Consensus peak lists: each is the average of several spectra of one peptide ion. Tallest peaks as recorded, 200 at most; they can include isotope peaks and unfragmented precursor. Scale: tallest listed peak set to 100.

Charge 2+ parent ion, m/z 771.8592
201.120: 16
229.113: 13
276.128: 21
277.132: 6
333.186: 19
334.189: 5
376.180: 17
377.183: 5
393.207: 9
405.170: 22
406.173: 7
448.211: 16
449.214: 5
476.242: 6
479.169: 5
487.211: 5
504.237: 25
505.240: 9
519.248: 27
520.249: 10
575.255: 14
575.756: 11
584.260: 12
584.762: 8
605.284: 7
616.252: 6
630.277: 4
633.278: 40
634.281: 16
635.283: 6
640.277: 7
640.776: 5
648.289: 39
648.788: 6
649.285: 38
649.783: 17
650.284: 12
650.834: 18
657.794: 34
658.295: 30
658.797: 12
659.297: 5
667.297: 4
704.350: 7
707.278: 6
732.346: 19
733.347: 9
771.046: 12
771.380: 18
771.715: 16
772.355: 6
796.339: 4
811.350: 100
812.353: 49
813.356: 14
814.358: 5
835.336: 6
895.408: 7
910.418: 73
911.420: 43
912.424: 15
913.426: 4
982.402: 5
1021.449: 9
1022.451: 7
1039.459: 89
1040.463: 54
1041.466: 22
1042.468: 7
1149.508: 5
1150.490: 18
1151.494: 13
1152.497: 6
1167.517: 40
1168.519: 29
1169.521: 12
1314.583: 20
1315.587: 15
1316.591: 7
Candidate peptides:
  DIFQEVYEADWK (0.99)
Modifications: none
Explained intensity: 86%
Cleavages seen: 9 of 11
Residues whose order the peaks leave open: D1-I2, W11-K12
Assigned peaks:
201.120,a2
229.113,b2
276.128,internal FQ
277.132,internal FQ 13C
333.186,y2
334.189,y2 13C
376.180,b3
377.183,b3 13C
405.170,internal FQE
406.173,internal FQE 13C
448.211,y3
449.214,y3 13C
476.242,a4
479.169,internal YEAD
487.211,b4-NH3
504.237,b4
505.240,b4 13C
519.248,y4
520.249,y4 13C
575.255,y9-H2O++
575.756,y9-H2O++ 13C
584.260,y9++
584.762,y9++ 13C
605.284,a5
616.252,b5-NH3
630.277,y5-H2O
633.278,b5
634.281,b5 13C
635.283,b5 13C2
648.289,y5
657.794,y10++
658.295,y10++ 13C
658.797,y10++ 13C2
659.297,y10++ 13C3
704.350,a6
732.346,b6
733.347,b6 13C
811.350,y6
812.353,y6 13C
813.356,y6 13C2
814.358,y6 13C3
895.408,b7
910.418,y7
911.420,y7 13C
912.424,y7 13C2
913.426,y7 13C3
1021.449,y8-H2O
1022.451,y8-H2O 13C
1039.459,y8
1040.463,y8 13C
1041.466,y8 13C2
1042.468,y8 13C3
1149.508,y9-H2O
1150.490,y9-NH3
1151.494,y9-NH3 13C
1152.497,y9-NH3 13C2
1167.517,y9
1168.519,y9 13C
1169.521,y9 13C2
1314.583,y10
1315.587,y10 13C
1316.591,y10 13C2

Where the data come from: Sampled organism(s): Zea mays. Peptide fragmentation: CID.